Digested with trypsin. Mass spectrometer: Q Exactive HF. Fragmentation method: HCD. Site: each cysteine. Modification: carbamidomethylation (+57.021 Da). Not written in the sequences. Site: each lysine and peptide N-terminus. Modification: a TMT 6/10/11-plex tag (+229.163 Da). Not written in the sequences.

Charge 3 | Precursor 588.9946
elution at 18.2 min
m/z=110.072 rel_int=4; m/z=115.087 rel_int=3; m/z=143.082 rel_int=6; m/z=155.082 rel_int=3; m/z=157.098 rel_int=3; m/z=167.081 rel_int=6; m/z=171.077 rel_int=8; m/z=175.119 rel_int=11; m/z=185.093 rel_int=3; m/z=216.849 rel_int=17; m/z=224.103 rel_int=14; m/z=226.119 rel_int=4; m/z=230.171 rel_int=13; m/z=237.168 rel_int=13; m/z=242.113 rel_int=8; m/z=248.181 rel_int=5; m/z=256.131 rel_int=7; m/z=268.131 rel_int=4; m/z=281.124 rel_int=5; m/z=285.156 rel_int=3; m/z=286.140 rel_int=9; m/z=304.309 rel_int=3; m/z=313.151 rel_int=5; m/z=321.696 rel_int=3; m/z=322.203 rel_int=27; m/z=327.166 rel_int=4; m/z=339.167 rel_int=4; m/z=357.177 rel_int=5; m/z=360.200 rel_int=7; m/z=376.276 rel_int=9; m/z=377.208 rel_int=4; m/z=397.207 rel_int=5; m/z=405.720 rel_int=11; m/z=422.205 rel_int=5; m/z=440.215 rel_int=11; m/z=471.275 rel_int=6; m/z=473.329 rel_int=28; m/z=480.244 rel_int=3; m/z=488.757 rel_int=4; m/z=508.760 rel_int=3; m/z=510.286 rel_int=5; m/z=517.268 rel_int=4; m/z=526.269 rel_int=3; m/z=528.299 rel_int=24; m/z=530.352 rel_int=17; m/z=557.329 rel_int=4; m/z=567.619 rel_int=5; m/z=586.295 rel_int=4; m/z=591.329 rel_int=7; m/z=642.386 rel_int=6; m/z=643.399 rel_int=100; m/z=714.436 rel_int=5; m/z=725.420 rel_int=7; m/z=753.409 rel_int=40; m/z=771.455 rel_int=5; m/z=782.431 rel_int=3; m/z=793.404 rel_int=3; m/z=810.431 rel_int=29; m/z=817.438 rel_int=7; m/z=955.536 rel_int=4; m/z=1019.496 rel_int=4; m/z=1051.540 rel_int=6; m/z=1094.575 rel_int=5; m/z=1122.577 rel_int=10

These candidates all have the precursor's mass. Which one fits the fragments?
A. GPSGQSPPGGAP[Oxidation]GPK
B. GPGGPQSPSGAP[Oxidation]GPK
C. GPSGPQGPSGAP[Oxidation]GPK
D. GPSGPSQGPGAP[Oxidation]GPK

The peptide is GPSGPQGPSGAP[Oxidation]GPK (C). Matched b and y ions per candidate: 12 for A, 12 for B, 15 for C and 12 for D.

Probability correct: 90%
Marked peaks: 376.276 -> y1, 473.329 -> y2, 237.168 -> y2^2+, 530.352 -> y3, 643.399 -> y4, 322.203 -> y4^2+, 714.436 -> y5, 771.455 -> y6, 955.536 -> y8, 471.275 -> b3, 528.299 -> b4, 753.409 -> b6, 810.431 -> b7, 1051.540 -> b10, 1122.577 -> b11, 510.286 -> b4-18, 793.404 -> b7-17, 725.420 -> a6, 782.431 -> a7, 1094.575 -> a11, 143.082 -> internal-P[Oxidation]G-28, 155.082 -> internal-GP, 157.098 -> internal-PS-28, 167.081 -> internal-PS-18, 171.077 -> internal-P[Oxidation]G, 185.093 -> internal-PS, 224.103 -> internal-PSG-18, 226.119 -> internal-PQ, 242.113 -> internal-PSG, 268.131 -> internal-P[Oxidation]GP, 313.151 -> internal-PSGA, 339.167 -> internal-PSGP, 230.171 -> whole tag